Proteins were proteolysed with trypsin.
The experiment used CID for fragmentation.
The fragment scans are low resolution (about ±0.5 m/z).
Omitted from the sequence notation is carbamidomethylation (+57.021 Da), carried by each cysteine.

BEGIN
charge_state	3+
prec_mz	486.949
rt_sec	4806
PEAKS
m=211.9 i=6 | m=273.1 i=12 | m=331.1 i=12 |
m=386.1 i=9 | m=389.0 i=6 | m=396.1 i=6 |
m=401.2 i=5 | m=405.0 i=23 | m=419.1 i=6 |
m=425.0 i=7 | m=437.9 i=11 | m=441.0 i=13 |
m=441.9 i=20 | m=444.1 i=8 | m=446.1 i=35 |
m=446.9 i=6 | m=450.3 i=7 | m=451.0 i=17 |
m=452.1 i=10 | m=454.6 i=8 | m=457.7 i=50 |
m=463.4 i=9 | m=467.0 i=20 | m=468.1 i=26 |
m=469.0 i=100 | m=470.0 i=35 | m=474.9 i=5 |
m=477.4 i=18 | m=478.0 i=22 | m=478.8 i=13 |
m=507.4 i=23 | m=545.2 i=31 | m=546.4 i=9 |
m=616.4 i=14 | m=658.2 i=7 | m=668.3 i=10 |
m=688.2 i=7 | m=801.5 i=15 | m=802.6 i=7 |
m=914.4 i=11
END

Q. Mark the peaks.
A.
y5^2: 273.1
y3: 331.1
y7^2: 386.1
b7^2: 401.2
y4: 446.1
b8^2: 457.7
y8^2: 468.1
b9^2: 507.4
y5: 545.2
y5 M+1: 546.4
y11^2: 616.4
y6: 658.2
b6: 688.2
b7: 801.5
b7 M+1: 802.6
b8: 914.4

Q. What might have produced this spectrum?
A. LNPLSYLLVDGVR
Confidence: 0.99
Could also be: none in contention

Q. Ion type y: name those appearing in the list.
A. y3, y4, y5, y6, y7, y8 and y11.

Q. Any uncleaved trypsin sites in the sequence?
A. No, none.